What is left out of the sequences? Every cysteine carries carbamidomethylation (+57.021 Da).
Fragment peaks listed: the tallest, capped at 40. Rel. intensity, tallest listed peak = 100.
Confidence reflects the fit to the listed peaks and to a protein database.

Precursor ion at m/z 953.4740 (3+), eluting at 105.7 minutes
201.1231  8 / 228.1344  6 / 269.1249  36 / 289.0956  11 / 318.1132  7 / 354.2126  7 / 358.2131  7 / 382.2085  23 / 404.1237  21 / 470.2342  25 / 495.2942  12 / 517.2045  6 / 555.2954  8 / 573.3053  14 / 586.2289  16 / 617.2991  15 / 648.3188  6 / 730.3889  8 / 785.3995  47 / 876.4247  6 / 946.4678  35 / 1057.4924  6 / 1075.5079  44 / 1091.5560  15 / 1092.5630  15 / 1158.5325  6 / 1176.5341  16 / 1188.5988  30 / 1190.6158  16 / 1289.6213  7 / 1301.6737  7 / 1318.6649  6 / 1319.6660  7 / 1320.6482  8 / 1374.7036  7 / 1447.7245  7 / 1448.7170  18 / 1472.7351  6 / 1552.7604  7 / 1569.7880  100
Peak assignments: 1569.7880 is y14; 785.3995 is y14(2+); 1075.5079 is y9; 269.1249 is PGN internal; 946.4678 is y8; 1188.5988 is y10; 470.2342 is y4; 382.2085 is IPGN internal; 404.1237 is DCGA internal; 1176.5341 is b12; 617.2991 is y5; 573.3053 is b6; 495.2942 is PGNLL internal; 289.0956 is CGA internal; 201.1231 is TV internal; 555.2954 is b6-H2O; 730.3889 is y6; 1289.6213 is b13; 1552.7604 is y14-NH3; 358.2131 is PFL internal; 1301.6737 is y11; 228.1344 is NL internal; 1472.7351 is y13; 1158.5325 is b12-H2O; 1057.4924 is y9-H2O
Interpretation: ASGPFLTVDCGAIPGNLLESELFGHEK (90%)
Modifications: only the fixed ones; Molecular formula: C127H196N32O41S; Error: +1.6 ppm; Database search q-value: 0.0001

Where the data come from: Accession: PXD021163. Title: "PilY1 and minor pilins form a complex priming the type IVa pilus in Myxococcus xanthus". Taxon: Myxococcus xanthus DK 1622. Sample conditions: strain: DK1622 derivative. Digested with trypsin. Mass spectrometer used: Q Exactive.